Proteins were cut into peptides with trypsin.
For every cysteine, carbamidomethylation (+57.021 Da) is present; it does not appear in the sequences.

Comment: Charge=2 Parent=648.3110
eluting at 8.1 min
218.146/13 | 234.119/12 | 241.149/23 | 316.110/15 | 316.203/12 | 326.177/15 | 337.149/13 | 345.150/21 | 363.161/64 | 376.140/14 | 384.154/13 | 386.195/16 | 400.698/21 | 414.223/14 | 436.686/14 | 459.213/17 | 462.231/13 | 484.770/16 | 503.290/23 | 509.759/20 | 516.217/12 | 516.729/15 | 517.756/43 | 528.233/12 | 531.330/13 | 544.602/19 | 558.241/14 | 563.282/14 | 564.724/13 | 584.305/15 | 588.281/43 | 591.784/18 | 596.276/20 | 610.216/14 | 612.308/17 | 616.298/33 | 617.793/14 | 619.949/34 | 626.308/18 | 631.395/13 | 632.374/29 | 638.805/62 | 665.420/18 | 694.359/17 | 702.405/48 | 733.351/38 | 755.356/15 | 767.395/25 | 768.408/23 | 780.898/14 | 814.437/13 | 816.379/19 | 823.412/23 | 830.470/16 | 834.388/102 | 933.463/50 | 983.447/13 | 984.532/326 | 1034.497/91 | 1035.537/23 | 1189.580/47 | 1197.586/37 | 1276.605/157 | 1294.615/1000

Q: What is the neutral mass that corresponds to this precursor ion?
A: By the relation M = (m/z − 1.00728) × 2, M is 1294.607 Da.

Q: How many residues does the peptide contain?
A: It has 11 residues.

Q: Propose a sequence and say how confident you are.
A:
* NFTVTDDRAEK, probability 99%

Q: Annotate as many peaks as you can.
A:
* 234.119 = a2
* 345.150 = b3-H2O
* 363.161 = b3
* 462.231 = b4
* 503.290 = y4
* 517.756 = y9(2+)
* 563.282 = b5
* 733.351 = y6
* 816.379 = y7-H2O
* 834.388 = y7
* 933.463 = y8
* 1034.497 = y9

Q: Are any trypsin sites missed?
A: Yes, 1: after R8.

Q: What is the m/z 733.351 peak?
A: m/z 733.351 is assigned as y6, that is, the last 6 residues (DDRAEK), charge 1+.

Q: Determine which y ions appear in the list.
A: y4, y6, y7, y8 and y9.

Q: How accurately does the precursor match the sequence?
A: A theoretical m/z of 648.3149 puts the error at -6.1 ppm.